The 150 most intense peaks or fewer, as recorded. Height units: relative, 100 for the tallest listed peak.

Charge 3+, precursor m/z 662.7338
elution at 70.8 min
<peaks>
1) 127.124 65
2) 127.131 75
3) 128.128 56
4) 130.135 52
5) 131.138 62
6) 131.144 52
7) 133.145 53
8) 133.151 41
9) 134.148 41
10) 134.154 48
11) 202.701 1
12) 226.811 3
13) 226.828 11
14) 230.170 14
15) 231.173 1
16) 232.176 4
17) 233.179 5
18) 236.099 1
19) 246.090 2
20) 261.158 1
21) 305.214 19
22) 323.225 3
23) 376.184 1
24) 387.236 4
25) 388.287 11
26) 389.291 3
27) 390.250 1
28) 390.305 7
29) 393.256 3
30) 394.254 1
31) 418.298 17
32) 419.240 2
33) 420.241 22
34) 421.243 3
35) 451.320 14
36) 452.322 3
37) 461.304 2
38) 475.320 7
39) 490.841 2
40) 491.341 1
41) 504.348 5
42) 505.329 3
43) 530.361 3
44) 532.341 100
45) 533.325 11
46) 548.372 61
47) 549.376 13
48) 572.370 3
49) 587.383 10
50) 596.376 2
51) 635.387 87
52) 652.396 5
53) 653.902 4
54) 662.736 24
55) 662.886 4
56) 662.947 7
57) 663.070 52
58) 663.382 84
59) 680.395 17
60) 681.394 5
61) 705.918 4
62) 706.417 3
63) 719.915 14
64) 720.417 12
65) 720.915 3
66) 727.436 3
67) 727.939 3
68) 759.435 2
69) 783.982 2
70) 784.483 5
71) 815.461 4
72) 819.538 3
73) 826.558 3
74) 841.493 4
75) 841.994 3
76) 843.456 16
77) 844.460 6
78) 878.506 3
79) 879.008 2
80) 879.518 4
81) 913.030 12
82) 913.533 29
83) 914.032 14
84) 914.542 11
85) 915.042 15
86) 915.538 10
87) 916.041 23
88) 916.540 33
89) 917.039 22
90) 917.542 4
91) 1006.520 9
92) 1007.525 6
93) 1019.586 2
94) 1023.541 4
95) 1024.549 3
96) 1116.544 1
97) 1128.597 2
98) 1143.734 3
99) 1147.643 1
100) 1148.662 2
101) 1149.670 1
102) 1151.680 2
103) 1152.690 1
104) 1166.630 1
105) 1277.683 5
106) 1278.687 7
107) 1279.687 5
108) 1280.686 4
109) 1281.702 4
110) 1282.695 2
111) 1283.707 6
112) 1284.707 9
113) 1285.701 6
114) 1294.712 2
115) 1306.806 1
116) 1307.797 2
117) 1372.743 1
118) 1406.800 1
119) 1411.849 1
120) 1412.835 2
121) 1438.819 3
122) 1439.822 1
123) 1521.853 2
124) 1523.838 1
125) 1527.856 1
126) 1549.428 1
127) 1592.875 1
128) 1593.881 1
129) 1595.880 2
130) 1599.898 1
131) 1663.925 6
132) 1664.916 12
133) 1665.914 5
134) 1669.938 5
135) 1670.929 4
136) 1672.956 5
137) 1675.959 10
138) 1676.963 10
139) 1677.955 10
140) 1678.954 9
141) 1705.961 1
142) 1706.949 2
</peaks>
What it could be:
  (tmtpro)-DLFYYK(tmtpro)PK(tmtpro) - 0.99
Calculated mass: 1985.1808 Da | Precursor error: -0.6 ppm | Explained intensity: 54% | Backbone bonds with an ion: 7 of 7 | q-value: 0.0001 | Source protein: DUF58 domain-containing protein (Bd2796, Q6MJI1) | Protein's organism: Bdellovibrio bacteriovorus | Order not fixed by the main ion series: none
Matched peaks: reporter ion at 127.124, reporter ion at 127.131, reporter ion at 128.128, reporter ion at 130.135, reporter ion at 131.138, reporter ion at 131.144, reporter ion at 133.145, reporter ion at 133.151, reporter ion at 134.148, reporter ion at 134.154, cleaved tag at 305.214, b_1 at 420.241, b_1 iso1 at 421.243, y_1 at 451.320, y_1 iso1 at 452.322, y_3++ at 490.841, y_3++ iso1 at 491.341, a_2 at 505.329, y_2-H2O at 530.361, b_2 at 533.325, y_2 at 548.372, y_2 iso1 at 549.376, y_4++ at 572.370, a_3 at 652.396, y_5++ at 653.902, precursor+++ at 662.736, precursor+++ iso1 at 663.070, b_3 at 680.395, b_3 iso1 at 681.394, b_6++ at 719.915, b_6++ iso1 at 720.417, b_6++ iso2 at 720.915, y_6++ at 727.436, y_6++ iso1 at 727.939, b_7-H2O++ at 759.435, y_7++ at 783.982, a_4 at 815.461, b_4 at 843.456, b_4 iso1 at 844.460, b_5 at 1006.520, b_5 iso1 at 1007.525, y_4 at 1143.734, y_5 at 1306.806, b_6 at 1438.819, b_6 iso1 at 1439.822

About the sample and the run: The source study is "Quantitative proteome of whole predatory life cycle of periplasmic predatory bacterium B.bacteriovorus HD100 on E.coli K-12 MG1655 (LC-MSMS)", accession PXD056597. Species sampled: Bdellovibrio bacteriovorus HD100. Conditions of this sample: strain: HD100 and K-12 MG1655; material: cell pellet; genotype: wild type; medium: Ca/HEPES buffer. Proteins were cut into peptides with trypsin. Measured on Orbitrap Fusion Lumos.